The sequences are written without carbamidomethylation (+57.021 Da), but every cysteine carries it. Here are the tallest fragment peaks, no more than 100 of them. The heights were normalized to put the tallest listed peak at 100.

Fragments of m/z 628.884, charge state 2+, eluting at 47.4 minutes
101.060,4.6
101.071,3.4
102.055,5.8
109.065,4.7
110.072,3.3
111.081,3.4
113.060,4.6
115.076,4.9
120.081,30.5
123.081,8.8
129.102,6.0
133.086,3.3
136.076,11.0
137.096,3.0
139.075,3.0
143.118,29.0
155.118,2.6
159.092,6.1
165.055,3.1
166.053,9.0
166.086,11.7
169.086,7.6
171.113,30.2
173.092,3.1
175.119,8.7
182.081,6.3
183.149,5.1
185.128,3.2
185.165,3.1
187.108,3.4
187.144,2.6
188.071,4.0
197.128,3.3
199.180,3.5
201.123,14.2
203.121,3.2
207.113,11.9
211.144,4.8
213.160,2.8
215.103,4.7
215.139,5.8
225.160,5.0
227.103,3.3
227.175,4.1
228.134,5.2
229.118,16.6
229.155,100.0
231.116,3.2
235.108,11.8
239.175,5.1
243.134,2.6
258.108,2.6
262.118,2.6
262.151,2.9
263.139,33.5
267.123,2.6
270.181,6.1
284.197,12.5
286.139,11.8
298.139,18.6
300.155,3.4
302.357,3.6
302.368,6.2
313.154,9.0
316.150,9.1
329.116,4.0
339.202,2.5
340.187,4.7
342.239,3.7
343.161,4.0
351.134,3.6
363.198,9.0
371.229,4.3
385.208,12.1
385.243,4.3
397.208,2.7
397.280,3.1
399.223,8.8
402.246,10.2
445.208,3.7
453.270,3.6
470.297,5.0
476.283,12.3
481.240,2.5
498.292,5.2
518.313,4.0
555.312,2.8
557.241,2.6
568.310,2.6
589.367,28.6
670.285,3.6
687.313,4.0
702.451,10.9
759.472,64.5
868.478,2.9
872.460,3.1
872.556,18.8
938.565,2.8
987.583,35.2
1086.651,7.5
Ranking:
1. GLVDLGIIITSR (99%)
Calculated monoisotopic mass: 1255.7500 Da; Precursor neutral mass: 1255.753 Da; Stretches of unproven order: G1-L2
Explained peaks: 175.119 -> y1 | 262.151 -> y2 | 363.198 -> y3 | 476.283 -> y4 | 589.367 -> y5 | 702.451 -> y6 | 759.472 -> y7 | 872.556 -> y8 | 987.583 -> y9 | 1086.651 -> y10 | 171.113 -> b2 | 270.181 -> b3 | 385.208 -> b4 | 498.292 -> b5 | 555.312 -> b6 | 143.118 -> a2 | 470.297 -> a5 | 284.197 -> internal LGI | 286.139 -> internal DLG | 397.280 -> internal LGII | 399.223 -> internal DLGI

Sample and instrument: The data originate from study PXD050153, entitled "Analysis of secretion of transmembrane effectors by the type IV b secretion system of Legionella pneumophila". Sample origin: Legionella pneumophila. Proteolytic enzyme: trypsin. The instrument in this experiment was Q Exactive; ions were fragmented by HCD.